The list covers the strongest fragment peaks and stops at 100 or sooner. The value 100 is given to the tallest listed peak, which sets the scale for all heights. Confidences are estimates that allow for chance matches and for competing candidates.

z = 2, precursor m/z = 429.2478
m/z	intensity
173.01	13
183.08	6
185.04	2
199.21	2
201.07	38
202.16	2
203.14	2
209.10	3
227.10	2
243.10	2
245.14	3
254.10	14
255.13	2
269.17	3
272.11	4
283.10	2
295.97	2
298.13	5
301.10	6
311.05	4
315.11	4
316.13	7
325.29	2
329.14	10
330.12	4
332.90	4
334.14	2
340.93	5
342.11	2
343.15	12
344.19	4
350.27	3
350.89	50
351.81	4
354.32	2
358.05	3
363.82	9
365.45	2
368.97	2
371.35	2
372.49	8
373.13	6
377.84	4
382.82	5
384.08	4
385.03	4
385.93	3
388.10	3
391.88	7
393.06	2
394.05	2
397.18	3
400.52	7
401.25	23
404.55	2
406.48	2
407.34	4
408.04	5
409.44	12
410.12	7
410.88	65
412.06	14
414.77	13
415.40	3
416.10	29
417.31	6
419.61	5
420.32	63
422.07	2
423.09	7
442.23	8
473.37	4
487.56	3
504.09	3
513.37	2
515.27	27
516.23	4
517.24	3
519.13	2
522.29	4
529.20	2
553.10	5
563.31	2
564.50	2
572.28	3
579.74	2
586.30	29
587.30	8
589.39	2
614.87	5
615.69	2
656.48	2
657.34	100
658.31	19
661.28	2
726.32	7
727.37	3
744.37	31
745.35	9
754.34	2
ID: ISAAVFHL - 99%
Elemental formula: C41H64N10O10
Monoisotopic mass: 856.4807 Da
Precursor mass error: +0.4 ppm
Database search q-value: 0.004
Precursor neutral mass: 856.481 Da
Peptide ends: one end was not made by the enzyme
Ion assignments: 173.01 is a2, 183.08 is b2-18, 201.07 is b2, 254.10 is b3-18, 269.17 is y2, 272.11 is b3, 329.14 is y6^2, 343.15 is b4, 363.82 is b7^2 or y7-18^2, 416.10 is y3, 420.32 is prec-18^2, 442.23 is b5, 515.27 is y4, 516.23 is y4 isotope, 586.30 is y5, 587.30 is y5 isotope, 589.39 is b6, 657.34 is y6, 658.31 is y6 isotope, 744.37 is y7, 745.35 is y7 isotope

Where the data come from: Recorded for this sample: run type: standard; material: synthetic tryptic peptide pool. The measurements used Orbitrap Fusion ETD as the mass spectrometer and CID for fragmentation. Low-resolution MS/MS; allow 0.5 m/z on fragment masses. Sample: chemically synthesised peptides.